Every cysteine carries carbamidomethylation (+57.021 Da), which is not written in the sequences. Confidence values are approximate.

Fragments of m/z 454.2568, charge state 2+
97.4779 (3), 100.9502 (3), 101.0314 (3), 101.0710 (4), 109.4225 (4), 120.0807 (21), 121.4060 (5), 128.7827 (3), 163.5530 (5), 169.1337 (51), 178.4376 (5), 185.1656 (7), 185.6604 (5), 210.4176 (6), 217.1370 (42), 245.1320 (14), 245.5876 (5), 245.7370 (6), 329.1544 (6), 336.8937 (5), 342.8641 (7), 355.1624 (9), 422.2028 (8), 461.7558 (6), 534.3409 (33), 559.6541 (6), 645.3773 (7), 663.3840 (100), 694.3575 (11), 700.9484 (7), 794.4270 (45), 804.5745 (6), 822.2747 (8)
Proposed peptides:
  LMEFVLR (prob. 90%)
Modifications: none
Elemental formula: C42H70N10O10S
Precursor mass error: -0.7 ppm
Explained intensity: 58%
Bonds covered: 3 of 6
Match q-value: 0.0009
Protein match: Aerobic cobaltochelatase subunit CobN (cobN, A0A0D8FQX3)
Position in protein: 319-325
Species: Ferrimicrobium acidiphilum
Observed mass: 906.499 Da
Marked peaks: 120.0807 (imm F), 217.1370 (a2), 245.1320 (b2), 534.3409 (y4), 645.3773 (y5-H2O), 663.3840 (y5), 794.4270 (y6)

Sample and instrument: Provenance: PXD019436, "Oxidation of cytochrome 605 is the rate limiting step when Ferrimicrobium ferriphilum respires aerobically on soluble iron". Sample organism: Ferrimicrobium acidiphilum DSM 19497. Experimental condition: strain: DSM 19497; material: cells. Proteins were cut into peptides with trypsin. Tandem mass spectra were obtained on Orbitrap Fusion by means of HCD fragmentation.